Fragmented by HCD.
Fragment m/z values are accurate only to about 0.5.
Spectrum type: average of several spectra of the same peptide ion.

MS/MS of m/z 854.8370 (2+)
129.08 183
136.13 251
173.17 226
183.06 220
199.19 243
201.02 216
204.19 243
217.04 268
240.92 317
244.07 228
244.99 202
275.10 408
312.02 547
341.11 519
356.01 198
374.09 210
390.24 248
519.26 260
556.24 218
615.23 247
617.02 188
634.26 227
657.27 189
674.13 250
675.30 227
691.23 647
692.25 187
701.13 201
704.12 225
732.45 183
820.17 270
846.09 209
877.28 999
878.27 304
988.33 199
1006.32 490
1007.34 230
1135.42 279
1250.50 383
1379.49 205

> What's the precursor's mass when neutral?
Mass (neutral) 1707.659 Da, computed as (m/z − 1.00728) × 2.

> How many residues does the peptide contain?
Length: 16 residues.

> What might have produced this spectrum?
LSEEDEEGEGDEDAGK
How sure: very strong

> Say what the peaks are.
mz,ion
129.08,y1-H2O
173.17,a2
183.06,b2-H2O
201.02,b2
204.19,y2
275.10,y3
312.02,b3-H2O
390.24,y4
519.26,y5
556.24,b5-H2O
634.26,y6
674.13,y7-NH3
691.23,y7
692.25,y7 iso1
820.17,y8
846.09,p-H2O²⁺
877.28,y9
878.27,y9 iso1
988.33,y10-H2O
1006.32,y10
1007.34,y10 iso1
1135.42,y11
1250.50,y12
1379.49,y13

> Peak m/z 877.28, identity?
m/z: 877.28 | Ion: y9 | Description: the last 9 residues (GEGDEDAGK), charge 1+